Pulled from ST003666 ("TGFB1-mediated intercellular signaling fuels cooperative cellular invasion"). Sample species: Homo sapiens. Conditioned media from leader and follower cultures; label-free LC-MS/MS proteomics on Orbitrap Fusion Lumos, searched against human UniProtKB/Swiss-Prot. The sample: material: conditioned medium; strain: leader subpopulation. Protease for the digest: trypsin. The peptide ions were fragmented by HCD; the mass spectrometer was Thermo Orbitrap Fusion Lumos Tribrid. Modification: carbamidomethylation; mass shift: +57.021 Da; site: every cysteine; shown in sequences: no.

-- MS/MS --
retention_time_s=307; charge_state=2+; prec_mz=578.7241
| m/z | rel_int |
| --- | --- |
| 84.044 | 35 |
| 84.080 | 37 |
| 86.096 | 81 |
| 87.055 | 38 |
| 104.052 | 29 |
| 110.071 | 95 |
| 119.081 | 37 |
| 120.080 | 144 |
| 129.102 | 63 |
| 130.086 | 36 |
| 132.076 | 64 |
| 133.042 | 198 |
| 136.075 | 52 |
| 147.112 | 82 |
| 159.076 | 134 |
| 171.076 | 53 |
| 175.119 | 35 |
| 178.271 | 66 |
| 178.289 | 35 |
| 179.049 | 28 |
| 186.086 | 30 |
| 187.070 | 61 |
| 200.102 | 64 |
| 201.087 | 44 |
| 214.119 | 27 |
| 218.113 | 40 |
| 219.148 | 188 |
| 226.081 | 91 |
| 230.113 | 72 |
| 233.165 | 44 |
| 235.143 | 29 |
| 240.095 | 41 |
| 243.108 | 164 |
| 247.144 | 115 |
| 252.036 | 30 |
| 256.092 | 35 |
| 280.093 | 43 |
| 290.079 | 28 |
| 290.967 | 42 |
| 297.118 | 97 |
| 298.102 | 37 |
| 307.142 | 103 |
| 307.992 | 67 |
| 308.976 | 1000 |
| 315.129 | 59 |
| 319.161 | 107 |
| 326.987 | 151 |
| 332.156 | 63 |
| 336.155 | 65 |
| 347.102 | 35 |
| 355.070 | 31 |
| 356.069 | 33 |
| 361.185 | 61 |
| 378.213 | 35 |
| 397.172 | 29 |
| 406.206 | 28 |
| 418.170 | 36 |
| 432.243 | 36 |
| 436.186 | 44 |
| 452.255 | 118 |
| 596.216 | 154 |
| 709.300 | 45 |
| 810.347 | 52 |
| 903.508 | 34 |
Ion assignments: 147.112 (y1) | 307.142 (y2) | 436.186 (y3) | 596.216 (y4) | 709.300 (y5) | 810.347 (y6) | 187.070 (b2) | 347.102 (b3) | 129.102 (y1-H2O) | 130.086 (y1-NH3) | 418.170 (y3-H2O) | 159.076 (a2) | 84.044 (imm(E-H2O)) | 84.080 (imm(K-NH3)) | 86.096 (imm(L/I)) | 133.042 (imm(C(cam)))
Best match: DACTICECK (prob. 0.99)
Mods: only the fixed ones | Bond coverage: 7 of 8 | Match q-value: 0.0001 | Stretches of unproven order: D1-A2